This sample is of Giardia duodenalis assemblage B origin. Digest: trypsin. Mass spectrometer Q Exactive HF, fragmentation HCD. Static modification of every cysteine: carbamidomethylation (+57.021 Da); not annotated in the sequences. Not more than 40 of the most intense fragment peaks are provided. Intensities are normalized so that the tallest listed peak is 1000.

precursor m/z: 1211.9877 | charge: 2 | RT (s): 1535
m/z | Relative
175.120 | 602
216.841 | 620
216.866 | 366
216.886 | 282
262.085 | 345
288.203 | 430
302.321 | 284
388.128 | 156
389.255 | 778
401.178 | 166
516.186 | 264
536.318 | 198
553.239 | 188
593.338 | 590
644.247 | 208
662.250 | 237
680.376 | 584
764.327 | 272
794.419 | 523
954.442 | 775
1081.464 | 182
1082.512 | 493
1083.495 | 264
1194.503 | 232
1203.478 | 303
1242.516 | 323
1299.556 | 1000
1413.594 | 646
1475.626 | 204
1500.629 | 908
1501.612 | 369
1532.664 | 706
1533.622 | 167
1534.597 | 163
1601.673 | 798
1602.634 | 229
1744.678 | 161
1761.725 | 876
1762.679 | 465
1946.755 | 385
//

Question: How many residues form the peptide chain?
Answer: A total of 22 residues.

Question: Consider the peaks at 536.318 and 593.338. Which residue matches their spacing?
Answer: The peaks are 57.020 apart, matching glycine (G) with residue mass 57.021.

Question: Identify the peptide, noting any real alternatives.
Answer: TCSGAGQCTSNGCQCNSGFTLR
Estimated probability: 0.99

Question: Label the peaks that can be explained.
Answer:
m/z 175.120: y1
m/z 288.203: y2
m/z 389.255: y3
m/z 536.318: y4
m/z 593.338: y5
m/z 680.376: y6
m/z 794.419: y7
m/z 954.442: y8
m/z 1082.512: y9
m/z 1242.516: y10
m/z 1299.556: y11
m/z 1413.594: y12
m/z 1500.629: y13
m/z 1601.673: y14
m/z 1761.725: y15
m/z 1946.755: y17
m/z 1081.464: y20^2+
m/z 262.085: b2
m/z 662.250: b7
m/z 1744.678: y15-NH3
m/z 388.128: b4-H2O
m/z 516.186: b6-H2O
m/z 644.247: b7-H2O
m/z 1203.478: prec-NH3^2+

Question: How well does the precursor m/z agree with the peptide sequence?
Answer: A theoretical m/z of 1211.9832 puts the error at +3.7 ppm.